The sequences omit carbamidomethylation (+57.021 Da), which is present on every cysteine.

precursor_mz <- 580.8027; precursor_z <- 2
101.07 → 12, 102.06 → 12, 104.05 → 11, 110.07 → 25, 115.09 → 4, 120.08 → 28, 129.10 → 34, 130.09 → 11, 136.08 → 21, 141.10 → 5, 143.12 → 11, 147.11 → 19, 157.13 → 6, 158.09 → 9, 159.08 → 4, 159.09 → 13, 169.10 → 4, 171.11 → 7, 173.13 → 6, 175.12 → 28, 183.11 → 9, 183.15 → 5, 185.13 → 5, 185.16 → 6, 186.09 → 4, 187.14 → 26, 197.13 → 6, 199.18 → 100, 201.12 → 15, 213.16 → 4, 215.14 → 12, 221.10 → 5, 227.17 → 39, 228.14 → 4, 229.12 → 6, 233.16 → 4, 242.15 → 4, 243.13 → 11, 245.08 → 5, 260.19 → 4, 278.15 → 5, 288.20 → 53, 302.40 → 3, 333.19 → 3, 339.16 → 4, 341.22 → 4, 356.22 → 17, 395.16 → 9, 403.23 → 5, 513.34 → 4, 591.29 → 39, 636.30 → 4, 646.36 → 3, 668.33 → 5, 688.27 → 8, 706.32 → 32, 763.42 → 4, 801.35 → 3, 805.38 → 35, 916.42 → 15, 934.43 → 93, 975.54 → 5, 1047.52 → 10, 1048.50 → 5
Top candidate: IIEVDGMDLR (confidence 99%)
Modified residues: none
Formula: C49H85N13O17S
Mass error: +0.1 ppm
Cleavages seen: 8 of 9
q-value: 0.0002
Protein: Multiple PDZ domain protein (Mpdz, Q8VBX6)
Residues whose order the peaks leave open: G6-M7
Fragment annotation: 102.06 = immonium E; 104.05 = immonium M; 158.09 = y1-NH3; 175.12 = y1; 199.18 = a2; 201.12 = int EV-CO; 215.14 = int IE-CO; 227.17 = b2; 229.12 = int EV; 243.13 = int IE; 288.20 = y2; 356.22 = b3; 403.23 = y3; 591.29 = y5; 706.32 = y6; 805.38 = y7; 916.42 = y8-H2O; 934.43 = y8; 1047.52 = y9; 1048.50 = y9 iso1

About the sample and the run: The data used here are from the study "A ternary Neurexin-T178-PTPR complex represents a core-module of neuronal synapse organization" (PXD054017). Organisms in this study: Mus musculus and Rattus norvegicus. Proteins were cut into peptides with trypsin. Ions fragmented via HCD.